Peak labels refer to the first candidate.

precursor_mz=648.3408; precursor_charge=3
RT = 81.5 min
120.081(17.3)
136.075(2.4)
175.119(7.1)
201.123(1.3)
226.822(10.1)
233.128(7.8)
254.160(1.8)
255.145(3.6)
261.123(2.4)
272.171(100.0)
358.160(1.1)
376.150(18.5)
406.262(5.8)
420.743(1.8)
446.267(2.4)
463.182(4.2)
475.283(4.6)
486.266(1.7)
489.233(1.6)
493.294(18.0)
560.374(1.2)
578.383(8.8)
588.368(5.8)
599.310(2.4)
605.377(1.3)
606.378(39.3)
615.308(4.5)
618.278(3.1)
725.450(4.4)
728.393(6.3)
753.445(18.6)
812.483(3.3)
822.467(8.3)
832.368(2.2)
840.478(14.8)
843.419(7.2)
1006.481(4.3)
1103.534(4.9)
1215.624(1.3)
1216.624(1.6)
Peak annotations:
ion	m/z
y1 +R	175.119
y2 +P	272.171
y4 +VD	486.266
y5 +E	615.308
y6 +I	728.393
y7 +D	843.419
y8 +Y	1006.481
y9 +P	1103.534
b1 +[TMTpro]-T	406.262
b2 +S	493.294
b3 +L	606.378
b4 +F	753.445
b5 +S	840.478
b8 +PYD	1215.624
y2-H2O	254.160
y2-NH3	255.145
b2-H2O	475.283
b3-H2O	588.368
b5-H2O	822.467
a3	578.383
a4	725.450
a5	812.483
internal SL	201.123
internal PY-CO	233.128
internal PY	261.123
internal DIE	358.160
internal PYD	376.150
internal SPYD	463.182
internal PYDI	489.233
internal PYDIE	618.278
imm(F)	120.081
imm(Y)	136.075
b8 isotope	1216.624
Interpretation: [TMTpro]-TSLFSPYDIEVDPR
Probability: 99%
PTMs: a TMTpro tag on the N-terminus; Error: -0.1 ppm; Share of listed intensity explained: 94%; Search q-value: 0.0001; Taxon: Bdellovibrio bacteriovorus; Observed mass: 1942.001 Da; Order taken from the database: V11-D12

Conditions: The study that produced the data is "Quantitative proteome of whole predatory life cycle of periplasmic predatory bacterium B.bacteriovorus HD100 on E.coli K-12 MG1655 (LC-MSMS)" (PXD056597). Sample: Bdellovibrio bacteriovorus HD100. Cleavage enzyme: trypsin. Note that the instrument was Orbitrap Fusion Lumos.